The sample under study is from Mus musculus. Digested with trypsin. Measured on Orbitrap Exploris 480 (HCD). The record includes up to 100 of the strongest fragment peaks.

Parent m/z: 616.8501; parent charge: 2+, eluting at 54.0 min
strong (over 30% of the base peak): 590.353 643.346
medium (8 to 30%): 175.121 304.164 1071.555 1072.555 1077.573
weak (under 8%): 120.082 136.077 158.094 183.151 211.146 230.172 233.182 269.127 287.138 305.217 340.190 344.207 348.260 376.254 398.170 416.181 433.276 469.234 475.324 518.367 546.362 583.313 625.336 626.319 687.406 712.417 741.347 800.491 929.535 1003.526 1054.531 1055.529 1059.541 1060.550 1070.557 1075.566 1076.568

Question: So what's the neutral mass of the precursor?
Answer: First m/z − 1.00728, then × 2: 1231.686 Da.

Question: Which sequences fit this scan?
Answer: [TMTpro]-AVDPLEER
Match confidence: 99%

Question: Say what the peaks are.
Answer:
* 643.346 = y_5+
* 590.353 = b_3+
* 175.121 = y_1+
* 304.164 = y_2+
* 626.319 = y_5-NH3+
* 376.254 = b_1+
* 340.190 = internal-PLE
* 475.324 = b_2+
* 158.094 = y_1-NH3+
* 183.151 = internal-PL-CO
* 211.146 = internal-PL
* 305.217 = tag ion
* 800.491 = b_5+
* 287.138 = y_2-NH3+
* 625.336 = y_5-H2O+
* 348.260 = a_1+
* 687.406 = b_4+
* 469.234 = internal-PLEE
* 929.535 = b_6+
* 741.347 = y_6-NH3+
* 416.181 = y_3-NH3+

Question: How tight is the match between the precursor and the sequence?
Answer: Calculation gives m/z 616.8439, hence an error of +10.0 ppm.

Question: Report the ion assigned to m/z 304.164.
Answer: Ion y_2+ is the peak at m/z 304.164: the last 2 residues (ER), charge 1+.